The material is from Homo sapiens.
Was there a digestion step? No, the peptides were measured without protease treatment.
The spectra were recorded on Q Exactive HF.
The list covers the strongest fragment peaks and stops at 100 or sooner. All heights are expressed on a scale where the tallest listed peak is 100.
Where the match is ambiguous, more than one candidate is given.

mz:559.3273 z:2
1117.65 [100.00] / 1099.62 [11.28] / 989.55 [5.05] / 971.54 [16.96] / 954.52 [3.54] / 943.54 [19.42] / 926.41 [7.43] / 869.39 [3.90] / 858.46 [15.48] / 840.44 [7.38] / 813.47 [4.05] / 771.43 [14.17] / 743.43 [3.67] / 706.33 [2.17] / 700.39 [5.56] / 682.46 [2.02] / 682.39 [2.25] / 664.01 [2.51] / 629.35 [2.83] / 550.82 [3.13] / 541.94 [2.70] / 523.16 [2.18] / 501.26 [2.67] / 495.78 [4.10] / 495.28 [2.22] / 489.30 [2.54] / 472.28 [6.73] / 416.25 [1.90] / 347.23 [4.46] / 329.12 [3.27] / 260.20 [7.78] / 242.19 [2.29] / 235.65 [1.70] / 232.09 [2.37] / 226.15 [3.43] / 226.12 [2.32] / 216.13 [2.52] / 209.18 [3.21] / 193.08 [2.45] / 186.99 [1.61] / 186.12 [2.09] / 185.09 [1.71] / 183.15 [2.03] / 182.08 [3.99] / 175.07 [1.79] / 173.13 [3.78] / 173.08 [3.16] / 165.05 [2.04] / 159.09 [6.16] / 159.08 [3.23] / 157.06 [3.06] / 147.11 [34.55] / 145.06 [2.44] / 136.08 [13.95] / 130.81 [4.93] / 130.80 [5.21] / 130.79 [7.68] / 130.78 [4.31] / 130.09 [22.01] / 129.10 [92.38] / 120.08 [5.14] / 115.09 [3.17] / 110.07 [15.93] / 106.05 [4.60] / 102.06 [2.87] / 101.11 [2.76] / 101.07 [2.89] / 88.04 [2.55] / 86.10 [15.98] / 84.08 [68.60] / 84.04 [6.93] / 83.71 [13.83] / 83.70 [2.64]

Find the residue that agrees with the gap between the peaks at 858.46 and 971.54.
Delta = 113.08; match: leucine or isoleucine (L/I) (residue mass 113.08).

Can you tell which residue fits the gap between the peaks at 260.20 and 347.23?
A residue mass of 87.03, that of serine (S), matches the observed gap of 87.03.

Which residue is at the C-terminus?
K = lysine.

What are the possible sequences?
GTWRKAASLK (very high)

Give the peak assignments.
84.08 is Imm-K-NH3; 86.10 is Imm-L/I; 101.11 is Imm-K; 129.10 is y1-H2O; 130.09 is y1-NH3; 147.11 is y1; 159.08 is b2; 159.09 is Imm-W; 242.19 is y2-H2O; 260.20 is y2; 347.23 is y3; 472.28 is y5-NH3; 489.30 is y5; 501.26 is b4; 550.82 is prec-NH3^2+; 629.35 is b5; 700.39 is b6; 743.43 is a7; 771.43 is b7; 840.44 is b8-H2O; 858.46 is b8; 943.54 is a9; 954.52 is b9-NH3; 971.54 is b9; 1117.65 is prec

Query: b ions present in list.
b2, b4, b5, b6, b7, b8 and b9.

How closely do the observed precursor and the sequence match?
The calculated m/z comes out at 559.3275, for an error of -0.3 ppm.

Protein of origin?
Large ribosomal subunit protein uL4 (RPL4, P36578), residues 265 to 274.

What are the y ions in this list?
y1, y2, y3 and y5.